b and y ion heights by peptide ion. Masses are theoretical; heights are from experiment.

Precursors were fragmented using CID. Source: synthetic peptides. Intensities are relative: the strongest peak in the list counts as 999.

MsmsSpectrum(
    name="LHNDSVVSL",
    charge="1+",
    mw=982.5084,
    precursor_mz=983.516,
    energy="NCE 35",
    peaks=[
    (765.389,999,"b7"),
    (666.321,440,"b6"),
    (852.421,330,"b8"),
    (480.220,90,"b4"),
    (567.252,90,"b5"),
    (870.432,80,"y8"),
    (733.373,40,"y7"),
    (365.193,20,"b3")
]
)

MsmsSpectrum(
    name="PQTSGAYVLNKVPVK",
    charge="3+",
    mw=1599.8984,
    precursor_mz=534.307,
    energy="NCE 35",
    peaks=[
    (688.401,999,"y13^2+"),
    (684.440,320,"y6"),
    (752.430,300,"y14^2+"),
    (343.234,280,"y3"),
    (797.524,260,"y7"),
    (705.320,220,"b7"),
    (442.302,210,"y4"),
    (226.119,180,"b2"),
    (804.389,180,"b8"),
    (629.843,170,"b12^2+"),
    (637.877,170,"y12^2+"),
    (399.266,120,"y7^2+"),
    (448.800,100,"y8^2+"),
    (678.370,100,"b13^2+"),
    (570.397,80,"y5"),
    (542.257,70,"b6"),
    (594.361,70,"y11^2+"),
    (727.904,70,"b14^2+"),
    (896.593,70,"y8"),
    (327.166,60,"b3"),
    (342.724,40,"y6^2+"),
    (471.220,40,"b5"),
    (414.198,30,"b4"),
    (565.850,30,"y10^2+"),
    (580.309,30,"b11^2+"),
    (917.473,30,"b9"),
    (246.181,20,"y2"),
    (1031.516,20,"b10"),
    (285.702,10,"y5^2+"),
    (1059.656,10,"y9")
]
)

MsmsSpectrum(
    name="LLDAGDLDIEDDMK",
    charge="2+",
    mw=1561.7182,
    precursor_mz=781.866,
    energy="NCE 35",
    peaks=[
    (611.269,999,"y11^2+"),
    (1150.493,879,"y10"),
    (1336.557,859,"y12"),
    (750.334,839,"y6"),
    (865.361,809,"y7"),
    (637.250,559,"y5"),
    (978.445,549,"y8"),
    (698.372,430,"b7"),
    (668.782,390,"y12^2+"),
    (1093.472,390,"y9"),
    (725.324,370,"y13^2+"),
    (1221.530,360,"y11"),
    (585.288,300,"b6"),
    (342.202,270,"b3"),
    (813.399,270,"b8"),
    (508.207,260,"y4"),
    (926.483,240,"b9"),
    (413.239,200,"b4"),
    (1055.526,170,"b10"),
    (470.261,160,"b5"),
    (1416.620,160,"b13"),
    (1285.579,140,"b12"),
    (278.153,130,"y2"),
    (393.180,130,"y3"),
    (575.750,80,"y10^2+"),
    (227.175,60,"b2"),
    (489.726,50,"y8^2+"),
    (1170.552,50,"b11"),
    (433.184,30,"y7^2+"),
    (547.240,30,"y9^2+"),
    (1449.641,10,"y13")
]
)

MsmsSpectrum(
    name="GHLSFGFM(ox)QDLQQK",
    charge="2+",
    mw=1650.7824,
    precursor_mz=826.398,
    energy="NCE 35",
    peaks=[
    (1110.525,999,"y9"),
    (1344.625,949,"y11"),
    (797.888,929,"y13^2+"),
    (1257.593,500,"y10"),
    (1136.483,430,"b10"),
    (1457.709,430,"y12"),
    (516.314,410,"y4"),
    (308.172,310,"b3"),
    (746.362,310,"b7"),
    (1249.567,300,"b11"),
    (906.435,290,"y7"),
    (729.358,280,"y12^2+"),
    (1053.503,280,"y8"),
    (1377.626,250,"b12"),
    (542.272,220,"b5"),
    (631.341,210,"y5"),
    (759.400,210,"y6"),
    (753.346,200,"b13^2+"),
    (599.294,170,"b6"),
    (893.397,170,"b8"),
    (395.204,150,"b4"),
    (1021.456,140,"b9"),
    (1505.684,110,"b13"),
    (629.300,100,"y10^2+"),
    (403.230,90,"y3"),
    (275.171,70,"y2"),
    (672.816,50,"y11^2+"),
    (689.316,50,"b12^2+"),
    (625.287,30,"b11^2+"),
    (453.721,20,"y7^2+"),
    (555.766,20,"y9^2+"),
    (568.745,20,"b10^2+"),
    (527.255,10,"y8^2+")
]
)

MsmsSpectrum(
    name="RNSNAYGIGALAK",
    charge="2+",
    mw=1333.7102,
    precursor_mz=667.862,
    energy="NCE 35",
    peaks=[
    (1004.491,999,"b10"),
    (1188.612,856,"b12"),
    (1117.575,805,"b11"),
    (876.432,550,"b8"),
    (459.293,377,"y5"),
    (467.230,347,"b9^2+"),
    (933.454,285,"b9"),
    (706.327,255,"b6"),
    (763.348,245,"b7"),
    (502.749,235,"b10^2+"),
    (629.398,224,"y7"),
    (331.234,153,"y3"),
    (218.150,133,"y2"),
    (543.263,133,"b5"),
    (572.377,82,"y6"),
    (792.461,82,"y8"),
    (438.720,71,"b8^2+"),
    (559.291,71,"b11^2+"),
    (1178.616,71,"y12"),
    (594.810,61,"b12^2+"),
    (402.271,51,"y4"),
    (977.541,51,"y10"),
    (472.226,41,"b4"),
    (863.499,41,"y9"),
    (358.183,20,"b3"),
    (432.253,20,"y9^2+"),
    (1064.573,20,"y11"),
    (271.151,10,"b2"),
    (353.667,10,"b6^2+"),
    (382.178,10,"b7^2+"),
    (532.790,10,"y11^2+")
]
)

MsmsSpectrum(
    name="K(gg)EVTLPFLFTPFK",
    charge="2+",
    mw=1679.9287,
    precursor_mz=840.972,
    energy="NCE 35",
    peaks=[
    (996.555,999,"y8"),
    (1210.687,480,"y10"),
    (685.388,430,"b5"),
    (1309.755,390,"y11"),
    (471.256,210,"b3"),
    (1109.639,190,"y9"),
    (372.188,110,"b2"),
    (391.234,110,"y3"),
    (492.282,100,"y4"),
    (1290.709,100,"b10"),
    (1189.662,80,"b9"),
    (639.350,70,"y5"),
    (572.304,60,"b4"),
    (1042.593,50,"b8"),
    (752.434,40,"y6"),
    (1438.798,40,"y12"),
    (294.181,20,"y2"),
    (899.503,20,"y7"),
    (929.509,20,"b7"),
    (391.724,10,"b6^2+"),
    (605.847,10,"y10^2+"),
    (782.441,10,"b6")
]
)